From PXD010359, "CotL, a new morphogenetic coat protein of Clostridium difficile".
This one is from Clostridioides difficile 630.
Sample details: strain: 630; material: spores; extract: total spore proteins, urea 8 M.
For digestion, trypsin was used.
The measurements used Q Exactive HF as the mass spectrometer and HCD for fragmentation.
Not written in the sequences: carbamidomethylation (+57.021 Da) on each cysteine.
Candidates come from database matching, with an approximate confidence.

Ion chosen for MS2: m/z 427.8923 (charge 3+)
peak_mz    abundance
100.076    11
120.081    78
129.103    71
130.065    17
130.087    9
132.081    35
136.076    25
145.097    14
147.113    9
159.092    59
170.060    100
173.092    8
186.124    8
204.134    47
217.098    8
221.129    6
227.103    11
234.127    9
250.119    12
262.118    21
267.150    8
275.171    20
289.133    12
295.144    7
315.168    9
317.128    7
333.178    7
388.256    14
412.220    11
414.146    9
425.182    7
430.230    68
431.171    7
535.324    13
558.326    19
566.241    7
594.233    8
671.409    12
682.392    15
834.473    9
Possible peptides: {"WFNYLKPEGK": "99%"}
Molecular formula: C63H88N14O15
Monoisotopic mass: 1280.6554 Da
Precursor error: -0.2 ppm
Matched intensity: 60%
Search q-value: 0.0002
Neutral mass: 1280.655 Da
Order taken from the database: W1-N3
Identified fragments:
120.081,immonium F
129.103,y1-H2O
430.230,y4
159.092,immonium W
204.134,y2
136.076,immonium Y
262.118,internal FN
558.326,y5
671.409,y6
227.103,internal PE
412.220,y4-H2O
130.087,y1-NH3
315.168,y3-H2O
834.473,y7
147.113,y1
186.124,y2-H2O
594.233,b4-NH3
425.182,internal FNY
431.171,b3-NH3
333.178,y3
Probable co-eluting peptide: ATFFIAGK (2+), giving b2 173.092, y3 275.171, y4 388.256, y5 535.324, y6 682.392